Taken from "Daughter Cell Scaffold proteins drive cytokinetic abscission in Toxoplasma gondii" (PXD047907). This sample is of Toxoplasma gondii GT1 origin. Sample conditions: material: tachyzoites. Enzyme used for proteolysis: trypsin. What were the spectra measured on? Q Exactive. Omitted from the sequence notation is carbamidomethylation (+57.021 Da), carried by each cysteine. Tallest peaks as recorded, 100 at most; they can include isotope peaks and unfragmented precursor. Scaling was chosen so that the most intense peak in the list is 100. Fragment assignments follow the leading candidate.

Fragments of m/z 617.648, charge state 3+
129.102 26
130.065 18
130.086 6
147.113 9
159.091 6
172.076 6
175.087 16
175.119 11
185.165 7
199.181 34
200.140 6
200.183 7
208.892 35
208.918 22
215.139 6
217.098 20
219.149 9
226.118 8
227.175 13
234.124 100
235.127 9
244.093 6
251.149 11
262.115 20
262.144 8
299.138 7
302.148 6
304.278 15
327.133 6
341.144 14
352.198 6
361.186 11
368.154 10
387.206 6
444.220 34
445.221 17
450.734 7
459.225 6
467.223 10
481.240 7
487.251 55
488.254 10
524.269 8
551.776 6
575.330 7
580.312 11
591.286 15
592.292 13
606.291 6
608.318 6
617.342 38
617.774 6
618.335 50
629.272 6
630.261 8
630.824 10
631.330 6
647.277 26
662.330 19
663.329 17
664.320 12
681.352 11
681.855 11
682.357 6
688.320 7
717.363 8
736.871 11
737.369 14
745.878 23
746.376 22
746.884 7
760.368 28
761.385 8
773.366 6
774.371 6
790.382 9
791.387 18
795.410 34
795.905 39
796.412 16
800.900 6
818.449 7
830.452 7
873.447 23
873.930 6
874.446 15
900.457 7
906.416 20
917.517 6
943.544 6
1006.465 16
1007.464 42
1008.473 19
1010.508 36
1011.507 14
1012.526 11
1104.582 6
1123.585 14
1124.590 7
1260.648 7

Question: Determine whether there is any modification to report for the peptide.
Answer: No reportable modification.

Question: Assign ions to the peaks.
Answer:
y1	147.113
y2	262.144
y4	487.251
y5	647.277
y6	760.368
y7	873.447
y8	1010.508
y9	1123.585
y10	1260.648
y10(2+)	630.824
y11(2+)	681.352
y12(2+)	745.878
b2	262.115
b3	361.186
b5	591.286
b13(2+)	795.410
y1-H2O	129.102
y1-NH3	130.086
y5-H2O	629.272
y5-NH3	630.261
y12-H2O(2+)	736.871
y12-NH3(2+)	737.369
a2	234.124
int(PQD)	341.144
int(THL)	352.198
int(ETH)	368.154
int(LLC)	387.206
int(VETH)	467.223
int(ETHL)	481.240
a2 iso1	235.127
y4 iso1	488.254
y10(2+) iso1	631.330
y11(2+) iso1	681.855
y11(2+) iso2	682.357
y12(2+) iso1	746.376
y12(2+) iso2	746.884
b13(2+) iso1	795.905
b13(2+) iso2	796.412
y7 iso1	874.446
y8 iso1	1011.507
y9 iso1	1124.590

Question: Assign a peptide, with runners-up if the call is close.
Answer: NFVETHLHLLCPQDK (0.99)

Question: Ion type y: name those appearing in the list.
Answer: y1, y2, y4, y5, y6, y7, y8, y9, y10, y11 and y12.

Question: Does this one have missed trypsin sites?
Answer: None present.